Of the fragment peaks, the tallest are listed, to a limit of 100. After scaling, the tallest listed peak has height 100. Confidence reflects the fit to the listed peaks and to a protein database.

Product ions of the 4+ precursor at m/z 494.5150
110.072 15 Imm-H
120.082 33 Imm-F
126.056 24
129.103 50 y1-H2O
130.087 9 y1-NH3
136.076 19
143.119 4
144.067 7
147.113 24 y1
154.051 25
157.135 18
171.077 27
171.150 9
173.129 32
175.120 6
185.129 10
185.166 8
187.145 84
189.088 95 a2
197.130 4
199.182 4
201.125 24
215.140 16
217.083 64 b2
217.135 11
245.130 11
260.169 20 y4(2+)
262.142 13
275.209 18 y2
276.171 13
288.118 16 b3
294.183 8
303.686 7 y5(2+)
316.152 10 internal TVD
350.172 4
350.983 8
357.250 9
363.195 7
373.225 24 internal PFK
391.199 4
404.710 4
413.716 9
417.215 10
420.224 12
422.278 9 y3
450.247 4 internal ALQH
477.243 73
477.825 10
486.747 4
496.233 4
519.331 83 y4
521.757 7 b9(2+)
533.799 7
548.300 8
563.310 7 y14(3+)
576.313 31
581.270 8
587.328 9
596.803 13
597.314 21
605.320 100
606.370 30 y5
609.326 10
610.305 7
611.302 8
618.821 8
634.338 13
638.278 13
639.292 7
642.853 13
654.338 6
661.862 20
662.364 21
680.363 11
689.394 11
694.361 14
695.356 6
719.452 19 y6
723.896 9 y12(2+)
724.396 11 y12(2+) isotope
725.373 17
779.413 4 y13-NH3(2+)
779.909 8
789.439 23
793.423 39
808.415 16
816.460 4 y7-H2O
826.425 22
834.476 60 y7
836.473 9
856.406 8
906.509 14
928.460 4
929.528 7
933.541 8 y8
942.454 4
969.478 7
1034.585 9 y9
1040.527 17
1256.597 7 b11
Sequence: SEALQHFQTVDLSPFKK (very high)
Error: +5.0 ppm
Matched intensity: 37%
Bonds covered: 12 of 16
Protein: ELMO domain-containing protein 3 (ELMOD3, Q96FG2)
Species: Homo sapiens
Order taken from the database: S1-E2, L4-Q5, H6-Q8

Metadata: In terms of species, the sample is from Homo sapiens. These are HCD spectra.